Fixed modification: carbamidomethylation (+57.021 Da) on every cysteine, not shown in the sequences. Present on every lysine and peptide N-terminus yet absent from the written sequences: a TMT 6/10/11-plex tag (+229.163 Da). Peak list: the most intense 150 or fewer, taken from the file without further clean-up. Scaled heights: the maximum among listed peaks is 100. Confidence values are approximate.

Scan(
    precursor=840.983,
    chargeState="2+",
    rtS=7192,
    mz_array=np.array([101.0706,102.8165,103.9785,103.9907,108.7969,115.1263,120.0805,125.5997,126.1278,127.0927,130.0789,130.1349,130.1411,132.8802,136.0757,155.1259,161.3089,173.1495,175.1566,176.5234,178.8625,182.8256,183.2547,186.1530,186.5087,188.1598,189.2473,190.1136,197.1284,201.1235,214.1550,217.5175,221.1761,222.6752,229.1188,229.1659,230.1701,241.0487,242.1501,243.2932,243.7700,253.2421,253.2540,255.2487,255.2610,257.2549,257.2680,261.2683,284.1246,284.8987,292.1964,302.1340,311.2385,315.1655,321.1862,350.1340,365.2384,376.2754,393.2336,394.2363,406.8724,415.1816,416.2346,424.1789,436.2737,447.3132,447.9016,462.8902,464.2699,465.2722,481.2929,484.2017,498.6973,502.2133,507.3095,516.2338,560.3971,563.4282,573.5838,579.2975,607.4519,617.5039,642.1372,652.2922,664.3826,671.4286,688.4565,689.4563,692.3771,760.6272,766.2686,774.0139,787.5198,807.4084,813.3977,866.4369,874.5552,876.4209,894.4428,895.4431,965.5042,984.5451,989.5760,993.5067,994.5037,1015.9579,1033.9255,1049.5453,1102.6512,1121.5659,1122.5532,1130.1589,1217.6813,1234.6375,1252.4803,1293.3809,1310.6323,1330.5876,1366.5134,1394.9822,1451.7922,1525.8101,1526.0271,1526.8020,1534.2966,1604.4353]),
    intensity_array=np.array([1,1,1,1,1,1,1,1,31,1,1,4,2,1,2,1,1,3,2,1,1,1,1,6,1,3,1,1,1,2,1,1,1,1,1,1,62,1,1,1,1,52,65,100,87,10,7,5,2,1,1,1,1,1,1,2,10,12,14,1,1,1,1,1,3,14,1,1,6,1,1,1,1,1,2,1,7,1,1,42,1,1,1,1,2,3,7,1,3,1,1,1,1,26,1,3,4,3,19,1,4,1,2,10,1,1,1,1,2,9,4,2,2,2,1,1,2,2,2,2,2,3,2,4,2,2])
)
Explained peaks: Imm-Q = 101.0706, tag reporter = 126.1278, tag reporter = 130.1349, tag reporter = 130.1411, Imm-Y = 136.0757, intact tag = 230.1701, int. DSV-H2O = 284.1246, int. DSV = 302.1340, int. SVQ = 315.1655, a1 = 365.2384, y1 = 376.2754, b1 = 393.2336, b1 M+1 = 394.2363, int. ADID = 415.1816, a2 = 436.2737, y2 = 447.3132, b2 = 464.2699, b2 M+1 = 465.2722, y3 = 560.3971, b3 = 579.2975, a4 = 664.3826, y4-NH3 = 671.4286, y4 = 688.4565, y4 M+1 = 689.4563, b4 = 692.3771, y5 = 787.5198, b5 = 807.4084, y6 = 874.5552, b6-H2O = 876.4209, b6 = 894.4428, b6 M+1 = 895.4431, y7 = 989.5760, b7 = 993.5067, b7 M+1 = 994.5037, b8 = 1121.5659, y9 = 1217.6813, b9 = 1234.6375
Leading candidate: YADIDSVQIAK (99%)
Modified residues: only the fixed ones; Elemental formula: C70[13C]8H127N15[15N]2O23; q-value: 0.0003; Protein's organism: Mytilus galloprovincialis; Measured neutral mass: 1679.951 Da; Residues whose order the peaks leave open: none

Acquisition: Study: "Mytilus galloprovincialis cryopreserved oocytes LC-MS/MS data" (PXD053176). Sample from Mytilus galloprovincialis. Recorded for this sample: material: oocytes; multiplexed conditions: seawater control, DMSO 1.5 M, ethylene glycol 1.5 M, each cryoprotectant with flash freezing or monitored slow freezing; fraction: 4. The peptides result from digestion with trypsin. Mass spectrometer used: LTQ Orbitrap Elite.